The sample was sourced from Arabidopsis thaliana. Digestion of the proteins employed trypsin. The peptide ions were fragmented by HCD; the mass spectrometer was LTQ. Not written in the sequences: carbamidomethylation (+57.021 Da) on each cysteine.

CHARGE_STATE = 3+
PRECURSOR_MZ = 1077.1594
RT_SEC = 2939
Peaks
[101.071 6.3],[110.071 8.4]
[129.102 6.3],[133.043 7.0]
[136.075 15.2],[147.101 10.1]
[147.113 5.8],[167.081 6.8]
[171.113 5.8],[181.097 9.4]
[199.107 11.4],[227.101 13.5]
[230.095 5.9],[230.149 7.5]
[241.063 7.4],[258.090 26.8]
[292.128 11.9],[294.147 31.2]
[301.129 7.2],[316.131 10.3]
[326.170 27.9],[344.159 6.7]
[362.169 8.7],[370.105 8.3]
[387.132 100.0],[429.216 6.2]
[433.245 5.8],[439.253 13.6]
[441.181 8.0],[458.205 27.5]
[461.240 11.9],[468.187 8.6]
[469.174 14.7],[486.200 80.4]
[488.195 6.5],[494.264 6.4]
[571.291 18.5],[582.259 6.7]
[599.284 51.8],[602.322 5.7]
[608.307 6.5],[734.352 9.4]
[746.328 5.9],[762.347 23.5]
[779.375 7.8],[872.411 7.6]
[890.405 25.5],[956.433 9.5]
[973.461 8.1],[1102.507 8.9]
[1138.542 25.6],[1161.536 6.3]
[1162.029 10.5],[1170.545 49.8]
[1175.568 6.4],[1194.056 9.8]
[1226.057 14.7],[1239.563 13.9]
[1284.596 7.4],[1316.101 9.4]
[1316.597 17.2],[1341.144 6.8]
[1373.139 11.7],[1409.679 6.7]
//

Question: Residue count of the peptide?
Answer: The peptide has 28 residues.

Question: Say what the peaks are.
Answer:
ion	m/z
y1	147.113
y2	294.147
y4	494.264
y5	608.307
y7	872.411
y8	973.461
y9	1102.507
y10	1239.563
y12	1409.679
y17^2+	956.433
y21^2+	1170.545
y23^2+	1316.101
b2	258.090
b3	387.132
b4	486.200
b5	599.284
b6	762.347
b7	890.405
y1-H2O	129.102
y2-CH4SO	230.149
y10-CH4SO	1175.568
y21-CH4SO^2+	1138.542
y21-H2O^2+	1161.536
y21-NH3^2+	1162.029
y22-NH3^2+	1226.057
b4-H2O	468.187
a1	133.043
a2	230.095
a4	458.205
a5	571.291
a6	734.352
IG internal	171.113
PE-CO internal	199.107
PE internal	227.101
YQ internal	292.128
PSM internal	316.131
PEV internal	326.170
PSMI internal	429.216
PEVL internal	439.253
PEVLY internal	602.322
imm Q	101.071
imm H	110.071
imm Y	136.075
y23^2+ 13C	1316.597

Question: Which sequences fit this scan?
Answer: CPEVLYQPSMIGMENAGIHETTYNSIM[Oxidation]K
How sure: 99%